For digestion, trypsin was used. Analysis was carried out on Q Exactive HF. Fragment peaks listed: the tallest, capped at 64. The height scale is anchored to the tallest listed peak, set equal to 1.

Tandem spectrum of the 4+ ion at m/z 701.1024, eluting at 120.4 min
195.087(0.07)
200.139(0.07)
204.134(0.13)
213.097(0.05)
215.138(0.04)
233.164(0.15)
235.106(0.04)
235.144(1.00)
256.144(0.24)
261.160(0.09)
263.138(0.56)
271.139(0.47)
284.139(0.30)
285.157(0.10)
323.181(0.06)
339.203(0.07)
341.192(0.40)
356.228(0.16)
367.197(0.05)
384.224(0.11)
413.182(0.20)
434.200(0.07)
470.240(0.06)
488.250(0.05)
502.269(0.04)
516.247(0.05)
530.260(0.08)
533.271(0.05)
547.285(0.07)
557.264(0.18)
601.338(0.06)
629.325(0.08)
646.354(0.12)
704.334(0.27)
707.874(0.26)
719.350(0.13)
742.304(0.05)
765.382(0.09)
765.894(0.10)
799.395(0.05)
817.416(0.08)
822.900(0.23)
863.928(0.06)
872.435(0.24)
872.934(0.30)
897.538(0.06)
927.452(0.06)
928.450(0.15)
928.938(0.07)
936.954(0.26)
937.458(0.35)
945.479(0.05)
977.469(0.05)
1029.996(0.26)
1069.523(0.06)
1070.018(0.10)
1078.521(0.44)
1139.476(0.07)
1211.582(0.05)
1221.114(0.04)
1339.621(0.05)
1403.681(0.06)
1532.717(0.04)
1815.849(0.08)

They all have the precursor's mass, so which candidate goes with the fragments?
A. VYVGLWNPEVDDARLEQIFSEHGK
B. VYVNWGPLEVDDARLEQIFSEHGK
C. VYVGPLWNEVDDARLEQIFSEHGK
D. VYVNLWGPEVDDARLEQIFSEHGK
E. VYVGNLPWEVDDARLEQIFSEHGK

Select E (VYVGNLPWEVDDARLEQIFSEHGK).

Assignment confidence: confident, 99%
Fragment annotation: 195.087 [HG internal], 204.134 [y2], 233.164 [IF-CO internal], 235.106 [FS internal], 235.144 [a2], 256.144 [PW-CO internal], 261.160 [IF internal], 263.138 [b2], 271.139 [VGN internal], 284.139 [PW internal], 285.157 [GNL internal], 323.181 [y3-H2O], 341.192 [y3], 384.224 [VGNL internal], 413.182 [PWE internal], 434.200 [YVGN internal], 516.247 [b5-NH3], 533.271 [b5], 557.264 [y5], 629.325 [b6-NH3], 646.354 [b6], 704.334 [y6], 707.874 [y12++], 719.350 [y18+++], 742.304 [PWEVDD internal], 765.382 [y13++], 817.416 [y7], 822.900 [y14++], 863.928 [y15-NH3++], 872.435 [y15++], 872.934 [y15++ M+1], 928.450 [y8-NH3], 936.954 [y16++], 937.458 [y16++ M+1], 945.479 [y8], 1029.996 [y17++], 1069.523 [y18-H2O++], 1070.018 [y18-H2O++ M+1], 1078.521 [y18++], 1211.582 [y21-H2O++]